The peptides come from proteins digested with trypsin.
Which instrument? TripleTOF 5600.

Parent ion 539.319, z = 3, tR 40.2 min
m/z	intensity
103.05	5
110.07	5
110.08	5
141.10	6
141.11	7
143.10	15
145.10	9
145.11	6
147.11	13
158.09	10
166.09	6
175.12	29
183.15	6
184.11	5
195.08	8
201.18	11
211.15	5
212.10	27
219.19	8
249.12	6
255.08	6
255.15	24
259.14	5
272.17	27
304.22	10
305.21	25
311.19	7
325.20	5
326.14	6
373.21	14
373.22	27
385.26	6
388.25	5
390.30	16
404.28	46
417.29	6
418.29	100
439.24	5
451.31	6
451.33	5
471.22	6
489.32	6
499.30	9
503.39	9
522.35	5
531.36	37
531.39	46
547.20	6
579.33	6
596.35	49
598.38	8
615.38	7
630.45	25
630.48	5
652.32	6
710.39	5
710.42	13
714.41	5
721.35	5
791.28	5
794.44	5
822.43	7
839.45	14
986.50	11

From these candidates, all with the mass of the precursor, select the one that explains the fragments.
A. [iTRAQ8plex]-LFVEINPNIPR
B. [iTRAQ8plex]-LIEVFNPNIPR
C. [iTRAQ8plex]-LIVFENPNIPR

(C)
Matched b and y ions by option: 7 for A, 8 for B and 11 for C.

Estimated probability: 0.99
Fragment assignments:
y1 175.12
y2 272.17
y3 385.26
y4 499.30
y5 596.35
y6 710.39
y7 839.45
y8 986.50
b1 418.29
b2 531.39
b3 630.45
y1-17 158.09
y2-17 255.15
y5-17 579.33
a1 390.30
a2 503.39
int. NP-28 184.11
int. NP 212.10
int. NPN 326.14